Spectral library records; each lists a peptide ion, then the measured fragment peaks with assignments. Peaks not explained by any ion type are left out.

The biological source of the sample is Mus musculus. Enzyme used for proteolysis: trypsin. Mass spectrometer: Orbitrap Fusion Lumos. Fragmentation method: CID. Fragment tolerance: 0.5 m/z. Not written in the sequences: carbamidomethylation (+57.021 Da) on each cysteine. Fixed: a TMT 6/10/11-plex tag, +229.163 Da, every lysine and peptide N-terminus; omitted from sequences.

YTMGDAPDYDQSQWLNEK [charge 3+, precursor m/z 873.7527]
m/z: 376.3; rel: 344; label: y1
m/z: 505.2; rel: 235; label: y2
m/z: 506.3; rel: 89; label: y2 M+1
m/z: 601.3; rel: 120; label: y3-H2O
m/z: 602.3; rel: 121; label: y3-NH3
m/z: 619.4; rel: 999; label: y3
m/z: 620.3; rel: 476; label: y3 M+1
m/z: 625.1; rel: 107; label: b3
m/z: 715.3; rel: 114; label: y4-NH3
m/z: 732.3; rel: 621; label: y4
m/z: 733.4; rel: 342; label: y4 M+1
m/z: 744.0; rel: 85; label: b11²⁺
m/z: 778.3; rel: 139; label: b12-H2O²⁺
m/z: 797.2; rel: 379; label: b5
m/z: 842.4; rel: 255; label: b13-H2O²⁺
m/z: 868.3; rel: 124; label: b6
m/z: 901.3; rel: 77; label: y5-NH3
m/z: 918.4; rel: 369; label: y5
m/z: 1046.4; rel: 108; label: y6
m/z: 1080.3; rel: 104; label: b8
m/z: 1244.5; rel: 243; label: y8-NH3
m/z: 1245.6; rel: 111; label: y8-NH3 M+1
m/z: 1486.7; rel: 76; label: b11
Probability correct: 0.99

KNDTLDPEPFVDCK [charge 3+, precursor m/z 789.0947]
m/z: 408.7; rel: 101; label: b3²⁺
m/z: 497.8; rel: 79; label: y6²⁺
m/z: 536.2; rel: 66; label: y2
m/z: 537.2; rel: 19; label: y2 M+1
m/z: 573.3; rel: 999; label: b6²⁺
m/z: 610.8; rel: 41; label: y8²⁺
m/z: 651.2; rel: 50; label: y3
m/z: 686.4; rel: 165; label: b8²⁺
m/z: 750.3; rel: 36; label: y4
m/z: 857.9; rel: 21; label: b11²⁺
m/z: 897.4; rel: 17; label: y5
m/z: 915.4; rel: 55; label: b12²⁺
m/z: 994.4; rel: 135; label: y6
m/z: 1030.5; rel: 11; label: b5
m/z: 1145.7; rel: 69; label: b6
m/z: 1220.6; rel: 299; label: y8
m/z: 1221.7; rel: 60; label: y8 M+1
m/z: 1371.7; rel: 36; label: b8
Probability correct: 0.99